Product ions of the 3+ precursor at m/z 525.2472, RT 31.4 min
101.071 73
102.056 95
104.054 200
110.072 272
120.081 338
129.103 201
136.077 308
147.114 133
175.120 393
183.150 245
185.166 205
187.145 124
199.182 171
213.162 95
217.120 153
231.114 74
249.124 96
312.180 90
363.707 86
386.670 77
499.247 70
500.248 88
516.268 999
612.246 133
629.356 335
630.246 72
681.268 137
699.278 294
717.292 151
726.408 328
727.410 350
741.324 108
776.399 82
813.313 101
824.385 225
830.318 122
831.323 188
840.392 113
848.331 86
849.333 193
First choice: EFSHESMPIGFHR, probability 99%
Modifications: none
Formula: C70H100N20O20S
Calculated monoisotopic mass: 1572.7143 Da
Share of listed intensity explained: 54%
Cleavages seen: 6 of 12
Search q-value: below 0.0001
Observed mass: 1572.720 Da
Fragment assignments:
101.071 73 n/a
102.056 95 a1
104.054 200 Imm-M
110.072 272 Imm-H
120.081 338 Imm-F
129.103 201 n/a
136.077 308 n/a
147.114 133 n/a
175.120 393 y1
183.150 245 n/a
185.166 205 n/a
187.145 124 n/a
199.182 171 n/a
213.162 95 n/a
217.120 153 n/a
231.114 74 n/a
249.124 96 a2
312.180 90 y2
363.707 86 y6^2
386.670 77 n/a
499.247 70 y4-NH3
500.248 88 n/a
516.268 999 y4
612.246 133 b5-H2O
629.356 335 y5
630.246 72 n/a
681.268 137 n/a
699.278 294 b6-H2O
717.292 151 b6
726.408 328 y6
727.410 350 n/a
741.324 108 n/a
776.399 82 n/a
813.313 101 n/a
824.385 225 n/a
830.318 122 b7-H2O
831.323 188 n/a
840.392 113 n/a
848.331 86 b7
849.333 193 n/a

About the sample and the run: The analysed material came from Saccharomyces cerevisiae. Conditions of this sample: material: mitochondria; genotype: wild type; method: Orbitrap Exploris 480, DDA positive mode. Digestion was done with trypsin. The fragmentation method was HCD.